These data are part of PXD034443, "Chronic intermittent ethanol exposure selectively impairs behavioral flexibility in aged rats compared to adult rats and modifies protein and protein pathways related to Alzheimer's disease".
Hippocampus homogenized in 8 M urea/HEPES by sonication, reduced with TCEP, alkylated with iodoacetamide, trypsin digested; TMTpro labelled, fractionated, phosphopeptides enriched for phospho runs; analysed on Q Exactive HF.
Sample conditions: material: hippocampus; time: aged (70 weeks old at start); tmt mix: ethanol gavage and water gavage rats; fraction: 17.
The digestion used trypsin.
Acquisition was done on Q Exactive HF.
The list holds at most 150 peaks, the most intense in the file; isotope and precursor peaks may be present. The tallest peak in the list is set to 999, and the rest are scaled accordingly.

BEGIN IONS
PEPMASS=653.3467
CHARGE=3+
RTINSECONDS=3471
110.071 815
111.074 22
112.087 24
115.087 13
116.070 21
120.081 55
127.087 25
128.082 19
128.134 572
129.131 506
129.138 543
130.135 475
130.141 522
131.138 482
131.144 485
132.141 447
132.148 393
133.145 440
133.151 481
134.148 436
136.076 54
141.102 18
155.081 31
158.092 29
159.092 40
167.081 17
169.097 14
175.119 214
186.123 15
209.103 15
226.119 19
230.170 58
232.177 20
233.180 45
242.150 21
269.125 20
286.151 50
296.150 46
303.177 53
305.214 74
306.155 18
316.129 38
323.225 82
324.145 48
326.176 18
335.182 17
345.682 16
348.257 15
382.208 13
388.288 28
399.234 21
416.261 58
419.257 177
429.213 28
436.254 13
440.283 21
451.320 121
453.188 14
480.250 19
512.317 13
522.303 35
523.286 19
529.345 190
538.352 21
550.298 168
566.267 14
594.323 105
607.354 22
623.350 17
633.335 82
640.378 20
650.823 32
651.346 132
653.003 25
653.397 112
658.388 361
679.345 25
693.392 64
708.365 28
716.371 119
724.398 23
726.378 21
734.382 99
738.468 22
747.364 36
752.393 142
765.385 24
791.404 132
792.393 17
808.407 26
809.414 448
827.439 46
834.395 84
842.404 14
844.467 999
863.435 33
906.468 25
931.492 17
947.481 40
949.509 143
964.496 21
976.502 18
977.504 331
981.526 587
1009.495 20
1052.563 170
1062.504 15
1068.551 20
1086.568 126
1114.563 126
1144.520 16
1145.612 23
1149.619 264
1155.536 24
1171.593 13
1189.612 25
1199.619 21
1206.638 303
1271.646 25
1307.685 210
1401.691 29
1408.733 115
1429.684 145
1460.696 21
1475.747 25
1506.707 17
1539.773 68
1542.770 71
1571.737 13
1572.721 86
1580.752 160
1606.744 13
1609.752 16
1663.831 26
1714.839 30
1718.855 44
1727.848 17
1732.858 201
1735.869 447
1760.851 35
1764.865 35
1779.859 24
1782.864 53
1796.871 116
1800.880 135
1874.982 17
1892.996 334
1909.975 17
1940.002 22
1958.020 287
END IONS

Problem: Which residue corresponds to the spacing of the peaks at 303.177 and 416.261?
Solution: Difference 113.084, in line with leucine or isoleucine (L/I) (residue mass 113.084).

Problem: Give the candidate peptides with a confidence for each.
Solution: [+304.2071]-NMTTGPAHWELLQR
Est. probability: 99%

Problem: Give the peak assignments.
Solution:
| m/z | ion |
|---|---|
| 844.467 | y6 |
| 110.071 | immonium H |
| 981.526 | y7 |
| 128.134 | reporter |
| 129.138 | reporter |
| 130.141 | reporter |
| 129.131 | reporter |
| 131.144 | reporter |
| 131.138 | reporter |
| 133.151 | reporter |
| 130.135 | reporter |
| 809.414 | b5 |
| 132.141 | reporter |
| 133.145 | reporter |
| 134.148 | reporter |
| 132.148 | reporter |
| 658.388 | y5 |
| 977.504 | b7 |
| 1206.638 | y10 |
| 1958.020 | precursor |
| 1149.619 | y9 |
| 175.119 | y1 |
| 1307.685 | y11 |
| 529.345 | y4 |
| 419.257 | b1 |
| 1052.563 | y8 |
| 550.298 | b2 |
| 1429.684 | b10 |
| 949.509 | a7 |
| 752.393 | b4 |
| 651.346 | b3 |
| 791.404 | b5-18 |
| 1086.568 | a8 |
| 1114.563 | b8 |
| 1408.733 | y12 |
| 734.382 | b4-18 |
| 633.335 | b3-18 |
| 305.214 | whole tag |
| 1542.770 | b11 |
| 1539.773 | y13 |
| 416.261 | y3 |
| 303.177 | y2 |
| 286.151 | y2-17 |
| 324.145 | internal-HW |
| 827.439 | y6-17 |
| 296.150 | internal-HW-28 |
| 159.092 | immonium W |
| 316.129 | internal-WE |
| 522.303 | a2 |
| 650.823 | b9(2+) |
| 155.081 | internal-GP |
| 1401.691 | a10 |
| 158.092 | y1-17 |
| 429.213 | internal-WEL |
| 1189.612 | y10-17 |
| 906.468 | b6 |
| 127.087 | internal-GP-28 |
| 112.087 | immonium R-17 |
| 724.398 | a4 |
| 111.074 | immonium H 13C |
| 242.150 | internal-LQ |
| 964.496 | y7-17 |
| 399.234 | y3-17 |
| 640.378 | y5-18 |
| 226.119 | internal-GPA |
| 306.155 | internal-PAH |
| 141.102 | internal-PA-28 |
| 792.393 | b5-17 |
| 623.350 | a3 |
| 209.103 | internal-AH |
| 453.188 | internal-HWE |
| 169.097 | internal-PA |
| 512.317 | y4-17 |

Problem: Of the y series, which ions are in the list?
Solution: y1, y2, y3, y4, y5, y6, y7, y8, y9, y10, y11, y12 and y13.

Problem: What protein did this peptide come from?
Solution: Omega-amidase NIT2 (Nit2, Q497B0), residues 180 to 193.